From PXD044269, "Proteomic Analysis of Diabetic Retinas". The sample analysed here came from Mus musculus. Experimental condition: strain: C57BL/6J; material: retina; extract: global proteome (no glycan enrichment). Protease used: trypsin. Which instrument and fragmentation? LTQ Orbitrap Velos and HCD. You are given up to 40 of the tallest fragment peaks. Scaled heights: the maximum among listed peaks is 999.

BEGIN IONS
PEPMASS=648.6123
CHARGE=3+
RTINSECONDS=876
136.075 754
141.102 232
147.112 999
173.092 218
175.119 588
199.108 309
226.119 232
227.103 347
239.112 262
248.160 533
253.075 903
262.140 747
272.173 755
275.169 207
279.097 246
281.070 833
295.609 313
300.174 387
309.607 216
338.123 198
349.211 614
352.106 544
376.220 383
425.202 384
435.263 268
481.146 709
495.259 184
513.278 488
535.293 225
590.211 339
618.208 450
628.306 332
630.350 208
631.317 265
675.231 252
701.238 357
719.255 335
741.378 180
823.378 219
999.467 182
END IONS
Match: C(pyrocam)HAEHTPEEEIDHTGAK (75%)
Precursor neutral mass: 1942.815 Da
Peak annotations: y1 147.112; y3 275.169; y4 376.220; y5 513.278; y6 628.306; y7 741.378; y9 999.467; b2 281.070; b3 352.106; b4 481.146; b5 618.208; b5(2+) 309.607; b6 719.255; y5-18 495.259; y15-18(2+) 823.378; b6-18 701.238; a2 253.075; a5 590.211; TP internal 199.108; PE internal 227.103; HT internal 239.112